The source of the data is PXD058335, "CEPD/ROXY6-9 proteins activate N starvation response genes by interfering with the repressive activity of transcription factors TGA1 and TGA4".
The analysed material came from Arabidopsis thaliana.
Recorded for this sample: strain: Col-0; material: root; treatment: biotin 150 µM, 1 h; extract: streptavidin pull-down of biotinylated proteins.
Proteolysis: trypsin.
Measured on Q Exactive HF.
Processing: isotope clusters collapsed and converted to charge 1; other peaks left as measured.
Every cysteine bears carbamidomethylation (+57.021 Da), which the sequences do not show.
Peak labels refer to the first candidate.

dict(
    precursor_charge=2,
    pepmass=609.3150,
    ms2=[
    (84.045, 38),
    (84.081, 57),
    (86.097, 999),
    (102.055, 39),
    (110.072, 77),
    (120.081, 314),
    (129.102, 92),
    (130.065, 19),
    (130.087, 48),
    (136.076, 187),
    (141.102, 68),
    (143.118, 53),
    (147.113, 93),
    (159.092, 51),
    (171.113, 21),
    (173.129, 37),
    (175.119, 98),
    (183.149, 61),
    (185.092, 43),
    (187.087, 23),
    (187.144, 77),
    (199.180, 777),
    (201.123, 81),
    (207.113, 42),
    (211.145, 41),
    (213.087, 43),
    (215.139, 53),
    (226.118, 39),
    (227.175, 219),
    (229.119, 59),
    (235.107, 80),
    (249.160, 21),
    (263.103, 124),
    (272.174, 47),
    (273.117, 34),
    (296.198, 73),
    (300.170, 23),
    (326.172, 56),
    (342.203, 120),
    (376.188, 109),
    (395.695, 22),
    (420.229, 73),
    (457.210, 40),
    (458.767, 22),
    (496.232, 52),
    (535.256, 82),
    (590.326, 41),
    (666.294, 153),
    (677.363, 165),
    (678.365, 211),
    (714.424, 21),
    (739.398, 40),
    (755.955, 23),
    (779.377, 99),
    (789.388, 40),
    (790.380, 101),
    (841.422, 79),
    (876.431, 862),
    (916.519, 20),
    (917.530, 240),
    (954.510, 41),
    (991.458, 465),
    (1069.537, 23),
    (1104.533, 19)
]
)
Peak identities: 147.113 = y1 +K | 420.229 = y3 +CL | 535.256 = y4 +D | 666.294 = y5 +M | 779.377 = y6 +L | 876.431 = y7 +P | 991.458 = y8 +D | 496.232 = y8++ | 1104.533 = y9 +I | 227.175 = b2 +LI | 342.203 = b3 +D | 129.102 = y1-H2O | 130.087 = y1-NH3 | 199.180 = a2 | 183.149 = int(PL-CO) | 185.092 = int(DP-CO) | 201.123 = int(ID-CO) | 211.145 = int(PL) | 213.087 = int(DP) | 229.119 = int(ID) | 326.172 = int(IDP) | 457.210 = int(DPLM) | 84.081 = immonium K-NH3 | 86.097 = immonium L/I
Top hit: LIDPLMDCLK (secure, 99%)
Modifications: only the fixed ones; Molecular formula: C53H92N12O16S2; Explained intensity: 62%; Bond coverage: 8 of 9; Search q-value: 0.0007; Order not fixed by the main ion series: C8-L9